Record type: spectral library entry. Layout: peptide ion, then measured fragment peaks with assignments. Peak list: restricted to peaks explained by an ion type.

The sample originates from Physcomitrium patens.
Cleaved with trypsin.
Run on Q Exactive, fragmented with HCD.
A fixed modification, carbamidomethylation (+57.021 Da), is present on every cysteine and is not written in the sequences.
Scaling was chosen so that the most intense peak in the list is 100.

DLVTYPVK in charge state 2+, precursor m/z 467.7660
129.1019[9] = y1-H2O; 136.0757[22] = imm Y;
147.1126[14] = y1; 201.1235[100] = a2;
229.1171[30] = b2; 343.2337[55] = y3;
506.2941[11] = y4; 607.3468[16] = y5;
706.4083[21] = y6
Match probability: 99%

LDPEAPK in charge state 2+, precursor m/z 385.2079
129.1024[31] = y1-H2O; 147.1136[22] = y1;
201.1237[100] = a2; 229.1191[47] = b2;
244.1656[51] = y2; 271.1530[79] = y5^2;
315.2022[32] = y3; 541.2985[84] = y5;
656.3228[21] = y6
Match probability: 95%

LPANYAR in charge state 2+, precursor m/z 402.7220
112.0871[1] = imm R-NH3; 136.0758[4] = imm Y;
141.1021[25] = internal-PA-CO; 158.0921[5] = y1-NH3;
169.0969[19] = internal-PA; 175.1187[16] = y1;
183.1490[11] = a2; 186.0872[4] = internal-AN;
211.1442[6] = b2; 229.1285[2] = y2-NH3;
246.1562[5] = y2; 283.1394[6] = internal-PAN;
337.6657[3] = y6-NH3^2; 346.1796[100] = y6^2;
349.1501[3] = internal-ANY; 392.1919[2] = y3-NH3;
409.2192[8] = y3; 506.2348[4] = y4-NH3;
523.2621[34] = y4; 577.2687[5] = y5-NH3;
594.2994[76] = y5; 674.3253[2] = y6-NH3;
691.3529[39] = y6
Match probability: 99%

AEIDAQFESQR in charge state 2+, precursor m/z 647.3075
101.0717[12] = imm Q; 102.0552[23] = imm E;
173.0923[56] = a2; 175.1187[16] = y1;
200.1040[10] = internal-AQ; 201.0870[100] = b2;
215.1383[21] = internal-EI-CO; 229.1182[18] = internal-ID;
243.1349[18] = internal-EI; 314.1671[8] = b3;
390.2095[30] = y3; 519.2525[27] = y4;
666.3199[52] = y5; 794.3790[30] = y6;
865.4204[52] = y7; 980.4489[99] = y8
Match probability: 99%

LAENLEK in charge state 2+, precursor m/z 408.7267
102.0553[7] = imm E; 129.1018[21] = y1-H2O;
130.0863[11] = y1-NH3; 147.1129[27] = y1;
157.1335[74] = a2; 185.1281[30] = b2;
258.1440[14] = y2-H2O; 276.1551[22] = y2;
315.1280[19] = internal-AEN; 339.1661[8] = internal-ENL-H2O;
357.1765[8] = internal-ENL; 389.2396[12] = y3;
400.2185[6] = a4; 428.2141[10] = b4;
503.2801[23] = y4; 614.3188[17] = y5-H2O;
632.3267[57] = y5; 685.3544[5] = y6-H2O;
703.3625[100] = y6
Match probability: 99%